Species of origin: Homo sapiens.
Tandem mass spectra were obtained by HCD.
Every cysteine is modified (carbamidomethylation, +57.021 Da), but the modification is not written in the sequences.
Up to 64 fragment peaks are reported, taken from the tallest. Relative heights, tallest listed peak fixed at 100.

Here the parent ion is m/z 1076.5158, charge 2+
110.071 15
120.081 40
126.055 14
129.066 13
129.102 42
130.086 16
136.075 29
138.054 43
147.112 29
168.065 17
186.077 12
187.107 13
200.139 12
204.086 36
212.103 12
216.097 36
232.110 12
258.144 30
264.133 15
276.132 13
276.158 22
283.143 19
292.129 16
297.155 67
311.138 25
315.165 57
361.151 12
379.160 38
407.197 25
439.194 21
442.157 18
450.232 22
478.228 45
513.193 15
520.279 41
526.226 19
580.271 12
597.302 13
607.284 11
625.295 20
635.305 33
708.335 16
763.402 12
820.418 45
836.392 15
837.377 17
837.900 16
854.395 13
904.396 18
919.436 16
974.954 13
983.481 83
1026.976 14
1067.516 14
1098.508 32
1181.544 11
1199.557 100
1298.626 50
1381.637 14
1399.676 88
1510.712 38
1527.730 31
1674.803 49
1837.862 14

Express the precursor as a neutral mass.
Computed: 2151.017 Da. Method: (m/z − 1.00728) × 2.

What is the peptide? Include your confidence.
1. VSQYFQTVTDYGKDLMEK	near certain, 99%

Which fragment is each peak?
147.112 = y1, 276.158 = y2, 407.197 = y3, 520.279 = y4, 635.305 = y5, 763.402 = y6, 820.418 = y7, 983.481 = y8, 1098.508 = y9, 1199.557 = y10, 1298.626 = y11, 1399.676 = y12, 1527.730 = y13, 1674.803 = y14, 837.900 = y14++, 1837.862 = y15, 919.436 = y15++, 1026.976 = y17++, 187.107 = b2, 315.165 = b3, 478.228 = b4, 625.295 = b5, 854.395 = b7, 129.102 = y1-H2O, 130.086 = y1-NH3, 258.144 = y2-H2O, 1181.544 = y10-H2O, 1510.712 = y13-NH3, 974.954 = y16-NH3++, 297.155 = b3-H2O, 607.284 = b5-H2O, 836.392 = b7-H2O, 837.377 = b7-NH3, 450.232 = a4, 597.302 = a5, 1067.516 = precursor-H2O++, 216.097 = internal-SQ, 264.133 = internal-QY-CO, 276.132 = internal-FQ, 283.143 = internal-YF-CO, 292.129 = internal-QY, 311.138 = internal-YF, 361.151 = internal-SQY-H2O, 379.160 = internal-SQY, 439.194 = internal-QYF, 526.226 = internal-SQYF, 120.081 = imm(F), 136.075 = imm(Y)

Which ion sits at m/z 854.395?
For m/z 854.395, the assignment is b7: the first 7 residues (VSQYFQT), charge 1+.